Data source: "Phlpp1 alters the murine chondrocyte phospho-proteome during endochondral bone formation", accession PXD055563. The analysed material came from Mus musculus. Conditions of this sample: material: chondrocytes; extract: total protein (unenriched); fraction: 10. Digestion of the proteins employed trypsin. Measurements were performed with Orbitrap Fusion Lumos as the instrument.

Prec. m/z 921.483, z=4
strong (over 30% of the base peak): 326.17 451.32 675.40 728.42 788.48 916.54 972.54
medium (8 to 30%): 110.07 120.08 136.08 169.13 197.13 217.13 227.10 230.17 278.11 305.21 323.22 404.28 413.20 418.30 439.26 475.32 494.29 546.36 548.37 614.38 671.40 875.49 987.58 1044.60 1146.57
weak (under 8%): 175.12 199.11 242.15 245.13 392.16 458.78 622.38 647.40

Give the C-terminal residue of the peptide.
It is lysine (K).

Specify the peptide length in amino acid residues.
Residue count: 28.

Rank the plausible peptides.
[TMTpro]-VAAELQAGTC[Carbamidomethyl]YINNYNVSPVELPFGGYK[TMTpro] (99%)

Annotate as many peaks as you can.
972.54 -> y6, 675.40 -> b4, 451.32 -> y1, 788.48 -> b5, 728.42 -> y4, 916.54 -> b6, 326.17 -> internal-PVE, 671.40 -> y3, 987.58 -> b7, 546.36 -> b3, 404.28 -> b1, 305.21 -> intact tag, 136.08 -> immonium Y, 169.13 -> internal-PV-28, 875.49 -> y5, 197.13 -> internal-PV, 120.08 -> immonium F, 217.13 -> internal-PF-28, 614.38 -> y2, 1044.60 -> b8, 475.32 -> b2, 413.20 -> internal-SPVE, 278.11 -> internal-NY, 439.26 -> internal-PVEL, 245.13 -> internal-PF, 647.40 -> a4, 392.16 -> internal-NNY, 242.15 -> internal-LQ

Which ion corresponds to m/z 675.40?
m/z: 675.40 | Ion: b4 | Description: the first 4 residues (VAAE), charge 1+

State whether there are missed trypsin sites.
Missed cleavages: none.